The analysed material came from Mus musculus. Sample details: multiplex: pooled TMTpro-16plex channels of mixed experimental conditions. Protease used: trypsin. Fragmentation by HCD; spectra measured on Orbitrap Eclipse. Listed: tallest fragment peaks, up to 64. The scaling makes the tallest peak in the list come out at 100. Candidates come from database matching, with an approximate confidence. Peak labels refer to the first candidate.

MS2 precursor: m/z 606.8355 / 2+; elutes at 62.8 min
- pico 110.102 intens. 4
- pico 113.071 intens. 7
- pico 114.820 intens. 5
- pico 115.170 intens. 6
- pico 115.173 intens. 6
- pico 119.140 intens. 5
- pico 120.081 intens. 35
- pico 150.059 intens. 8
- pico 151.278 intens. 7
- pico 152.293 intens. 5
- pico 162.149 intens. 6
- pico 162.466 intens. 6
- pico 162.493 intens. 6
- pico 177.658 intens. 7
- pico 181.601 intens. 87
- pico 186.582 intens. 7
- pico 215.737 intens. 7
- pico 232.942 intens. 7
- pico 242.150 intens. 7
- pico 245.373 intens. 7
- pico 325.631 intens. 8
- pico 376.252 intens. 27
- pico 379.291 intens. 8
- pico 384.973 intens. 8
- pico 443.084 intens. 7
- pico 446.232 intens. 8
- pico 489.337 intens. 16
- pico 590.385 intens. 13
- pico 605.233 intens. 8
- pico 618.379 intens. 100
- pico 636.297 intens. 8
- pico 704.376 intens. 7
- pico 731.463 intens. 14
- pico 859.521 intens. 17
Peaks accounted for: 150.059 (y1 +M), 376.252 (b1 +(+304.21)-A), 489.337 (b2 +L), 618.379 (b3 +E), 731.463 (b4 +L), 859.521 (b5 +Q), 590.385 (a3), 242.150 (int(LQ)), 120.081 (imm(F))
ID: (+304.21)-ALELQFGM, probability 0.99
Chemical formula: C49[13C]7H90N10[15N]2O15S
Mass error: +1.6 ppm
Backbone bonds with an ion: 6 of 7
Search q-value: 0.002
Protein's organism: Mus musculus
Measured neutral mass: 1211.656 Da
Order not fixed by the main ion series: F6-G7